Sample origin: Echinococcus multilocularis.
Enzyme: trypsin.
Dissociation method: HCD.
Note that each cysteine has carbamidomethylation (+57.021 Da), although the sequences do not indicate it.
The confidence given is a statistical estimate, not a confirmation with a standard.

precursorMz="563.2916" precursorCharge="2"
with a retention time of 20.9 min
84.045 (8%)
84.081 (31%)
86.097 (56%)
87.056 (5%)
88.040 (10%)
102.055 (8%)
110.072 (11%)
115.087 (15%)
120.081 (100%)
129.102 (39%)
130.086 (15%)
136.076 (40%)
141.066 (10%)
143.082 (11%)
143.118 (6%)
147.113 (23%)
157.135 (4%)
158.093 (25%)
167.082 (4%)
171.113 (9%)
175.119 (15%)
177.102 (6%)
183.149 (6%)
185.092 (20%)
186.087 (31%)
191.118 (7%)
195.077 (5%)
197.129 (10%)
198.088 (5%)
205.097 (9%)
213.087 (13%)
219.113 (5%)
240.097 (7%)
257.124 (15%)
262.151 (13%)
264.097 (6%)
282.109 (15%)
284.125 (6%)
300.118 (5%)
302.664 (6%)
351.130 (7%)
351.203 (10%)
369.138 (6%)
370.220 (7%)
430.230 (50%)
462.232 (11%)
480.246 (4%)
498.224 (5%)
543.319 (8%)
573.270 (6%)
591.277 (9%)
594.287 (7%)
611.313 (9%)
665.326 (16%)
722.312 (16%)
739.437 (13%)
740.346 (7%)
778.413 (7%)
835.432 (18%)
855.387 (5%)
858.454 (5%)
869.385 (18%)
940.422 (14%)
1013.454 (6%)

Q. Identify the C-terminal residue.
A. The residue is lysine (K).

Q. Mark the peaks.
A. 147.113 -> y1 +K, 430.230 -> y4 +PAD, 543.319 -> y5 +I, 739.437 -> y7 +PV, 370.220 -> y7++, 213.087 -> b2 +DP, 300.118 -> b3 +S, 129.102 -> y1-H2O, 130.086 -> y1-NH3, 195.077 -> b2-H2O, 282.109 -> b3-H2O, 369.138 -> b4-H2O, 88.040 -> a1, 185.092 -> a2, 284.125 -> int. PAD, 84.081 -> Imm-K-NH3, 86.097 -> Imm-L/I

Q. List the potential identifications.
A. DPSSPVIPADK
Est. probability: 99%

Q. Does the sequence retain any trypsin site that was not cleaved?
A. None were missed.